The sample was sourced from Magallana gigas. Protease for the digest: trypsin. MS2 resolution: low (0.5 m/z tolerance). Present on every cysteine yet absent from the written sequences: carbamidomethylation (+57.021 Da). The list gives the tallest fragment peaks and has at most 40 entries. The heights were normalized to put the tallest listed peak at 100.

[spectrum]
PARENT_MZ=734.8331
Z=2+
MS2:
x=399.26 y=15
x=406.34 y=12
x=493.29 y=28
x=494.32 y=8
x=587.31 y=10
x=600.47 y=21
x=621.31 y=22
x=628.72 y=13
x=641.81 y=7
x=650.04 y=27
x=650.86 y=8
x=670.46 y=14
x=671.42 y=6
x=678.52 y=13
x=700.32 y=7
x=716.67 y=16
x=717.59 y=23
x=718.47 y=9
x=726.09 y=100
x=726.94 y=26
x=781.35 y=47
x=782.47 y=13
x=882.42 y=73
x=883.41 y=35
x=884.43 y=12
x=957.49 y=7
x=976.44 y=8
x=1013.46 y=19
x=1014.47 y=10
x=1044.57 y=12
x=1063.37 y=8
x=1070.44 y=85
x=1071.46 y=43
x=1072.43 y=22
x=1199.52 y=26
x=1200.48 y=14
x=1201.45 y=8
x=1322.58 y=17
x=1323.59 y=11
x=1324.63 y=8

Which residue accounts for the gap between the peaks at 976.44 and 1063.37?
The gap amounts to 86.93; the matching residue is serine (S) at residue mass 87.03.

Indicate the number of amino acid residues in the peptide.
The peptide is 13 residues long.

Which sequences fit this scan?
IGVEGMTCQSCVK
Estimated confidence: near certain

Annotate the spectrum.
- b4, 399.26
- y3, 406.34
- y4, 493.29
- y4 M+1, 494.32
- b6, 587.31
- y10++, 600.47
- y5, 621.31
- y11++, 650.04
- y12++, 678.52
- prec-H2O++, 726.09
- y6, 781.35
- y6 M+1, 782.47
- y7, 882.42
- y7 M+1, 883.41
- b9, 976.44
- y8, 1013.46
- y8 M+1, 1014.47
- b10, 1063.37
- y9, 1070.44
- y9 M+1, 1071.46
- y10, 1199.52
- y10 M+1, 1200.48
- b12, 1322.58
- b12 M+1, 1323.59

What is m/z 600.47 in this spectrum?
m/z 600.47: y10++, the last 10 residues (EGMTCQSCVK), charge 2+.

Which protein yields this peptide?
P-type Cu(+) transporter (CGI_10013657, K1PPD4), residues 246 to 258; the same sequence is also encoded elsewhere (other genes: 3).

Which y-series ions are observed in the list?
y3, y4, y5, y6, y7, y8, y9, y10, y11 and y12.